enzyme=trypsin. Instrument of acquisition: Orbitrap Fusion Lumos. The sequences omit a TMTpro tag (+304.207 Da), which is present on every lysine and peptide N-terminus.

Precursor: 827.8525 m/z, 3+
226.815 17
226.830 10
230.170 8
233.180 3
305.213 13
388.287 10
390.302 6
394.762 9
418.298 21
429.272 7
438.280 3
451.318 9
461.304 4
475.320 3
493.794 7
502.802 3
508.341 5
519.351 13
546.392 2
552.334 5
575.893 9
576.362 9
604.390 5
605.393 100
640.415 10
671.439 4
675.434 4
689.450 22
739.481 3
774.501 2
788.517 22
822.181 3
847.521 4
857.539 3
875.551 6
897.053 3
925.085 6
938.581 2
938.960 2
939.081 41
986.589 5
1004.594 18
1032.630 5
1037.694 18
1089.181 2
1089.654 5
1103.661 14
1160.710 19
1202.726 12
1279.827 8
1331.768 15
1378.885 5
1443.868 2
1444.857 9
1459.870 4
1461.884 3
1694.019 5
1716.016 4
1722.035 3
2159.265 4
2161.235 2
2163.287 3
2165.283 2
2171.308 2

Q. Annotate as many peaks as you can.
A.
mz,ion
305.213,cleaved tag
390.302,a1
418.298,b1
451.318,y1
475.320,b2
508.341,y2
519.351,y4^2
546.392,internal IK
575.893,y5^2
576.362,b3
605.393,y3
640.415,y6^2
671.439,b4-18
675.434,internal EIK
689.450,b4
739.481,y8^2
774.501,internal VEIK
788.517,b5
822.181,parent-17^3
847.521,y10^2
857.539,b6-18
875.551,b6
897.053,y11^2
939.081,b12^2
986.589,b7-18
1004.594,b7
1032.630,y14^2
1037.694,y4
1103.661,b8
1202.726,b9
1279.827,y6
1331.768,b10
1378.885,y7
1444.857,b11
1694.019,y10

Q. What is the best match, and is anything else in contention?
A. IGTLVSEVVEIKPGK
ID confidence: 99%

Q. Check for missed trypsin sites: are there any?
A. Zero missed sites.